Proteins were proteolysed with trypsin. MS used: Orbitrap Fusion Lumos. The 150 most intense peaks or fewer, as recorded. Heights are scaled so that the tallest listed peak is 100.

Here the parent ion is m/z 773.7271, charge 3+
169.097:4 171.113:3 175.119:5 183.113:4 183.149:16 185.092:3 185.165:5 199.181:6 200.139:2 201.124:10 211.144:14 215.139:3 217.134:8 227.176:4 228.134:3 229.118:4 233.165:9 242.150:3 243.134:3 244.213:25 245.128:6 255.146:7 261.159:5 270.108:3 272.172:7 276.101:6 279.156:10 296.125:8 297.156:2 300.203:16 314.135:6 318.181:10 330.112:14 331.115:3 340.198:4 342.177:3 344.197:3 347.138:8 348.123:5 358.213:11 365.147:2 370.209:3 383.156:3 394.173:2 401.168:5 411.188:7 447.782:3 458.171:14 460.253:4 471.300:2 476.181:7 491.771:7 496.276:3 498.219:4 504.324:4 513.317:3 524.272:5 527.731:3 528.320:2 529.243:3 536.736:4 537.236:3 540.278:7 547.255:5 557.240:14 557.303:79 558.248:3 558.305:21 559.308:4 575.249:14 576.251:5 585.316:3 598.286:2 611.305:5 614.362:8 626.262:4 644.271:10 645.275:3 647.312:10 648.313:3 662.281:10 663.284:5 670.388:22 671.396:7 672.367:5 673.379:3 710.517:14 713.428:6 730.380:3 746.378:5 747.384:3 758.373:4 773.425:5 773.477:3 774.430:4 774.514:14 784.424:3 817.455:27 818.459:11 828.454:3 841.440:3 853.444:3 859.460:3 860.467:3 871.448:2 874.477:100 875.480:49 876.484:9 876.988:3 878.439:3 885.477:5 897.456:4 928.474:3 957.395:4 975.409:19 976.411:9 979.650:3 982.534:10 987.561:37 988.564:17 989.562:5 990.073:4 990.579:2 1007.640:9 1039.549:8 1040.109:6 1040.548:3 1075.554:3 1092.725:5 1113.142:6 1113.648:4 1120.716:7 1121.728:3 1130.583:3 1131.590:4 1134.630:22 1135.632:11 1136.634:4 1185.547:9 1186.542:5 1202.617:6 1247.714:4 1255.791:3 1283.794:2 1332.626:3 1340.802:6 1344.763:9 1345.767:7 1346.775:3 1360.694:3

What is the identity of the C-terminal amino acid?
Arginine (R).

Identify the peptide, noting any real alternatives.
EAM(ox)QVSPSEPLFLGFLPTSPR
Match probability: 0.99
Next best: none found

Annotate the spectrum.
171.11 is int. LG, 175.12 is y1, 183.15 is int. PL-CO, 185.09 is int. SP, 200.14 is int. QV-CO, 211.14 is int. PL, 228.13 is int. QV, 233.17 is int. LF-CO, 255.15 is y2-NH3, 261.16 is int. LF, 272.17 is y2, 276.10 is int. M(ox)Q, 279.16 is y5^2, 296.13 is int. PSE-H2O, 314.14 is int. PSE, 318.18 is int. FLG, 330.11 is b3-H2O, 331.12 is b3-H2O 13C, 342.18 is y3-NH3, 347.14 is int. AM(ox)Q, 348.12 is b3, 358.21 is int. PLF, 401.17 is int. SPSE, 411.19 is int. PSEP, 458.17 is b4-H2O, 460.25 is y4, 476.18 is b4, 524.27 is int. PSEPL, 528.32 is int. PLFLG, 540.28 is y5-NH3, 547.26 is a5, 557.24 is b5-H2O, 557.30 is y5, 558.25 is b5-H2O 13C, 558.31 is y5 13C, 559.31 is y5 13C2, 575.25 is b5, 576.25 is b5 13C, 598.29 is b6-CH4SO, 644.27 is b6-H2O, 645.28 is b6-H2O 13C, 662.28 is b6, 663.28 is b6 13C, 670.39 is y6, 671.40 is y6 13C, 817.46 is y7, 818.46 is y7 13C, 874.48 is y8, 875.48 is y8 13C, 876.48 is y8 13C2, 957.40 is b9-H2O, 975.41 is b9, 976.41 is b9 13C, 987.56 is y9, 988.56 is y9 13C, 989.56 is y9 13C2, 1134.63 is y10, 1135.63 is y10 13C, 1136.63 is y10 13C2, 1185.55 is b11, 1186.54 is b11 13C, 1247.71 is y11, 1344.76 is y12, 1345.77 is y12 13C, 1346.78 is y12 13C2

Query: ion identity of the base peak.
That peak, m/z 874.477, is y8: the last 8 residues (GFLPTSPR), charge 1+.

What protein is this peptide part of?
Palmitoyltransferase (EHI_004980, C4M092), residues 248 to 268.

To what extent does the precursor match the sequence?
The theoretical m/z is 773.7278, which gives an error of -0.9 ppm.

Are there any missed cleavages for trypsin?
Zero.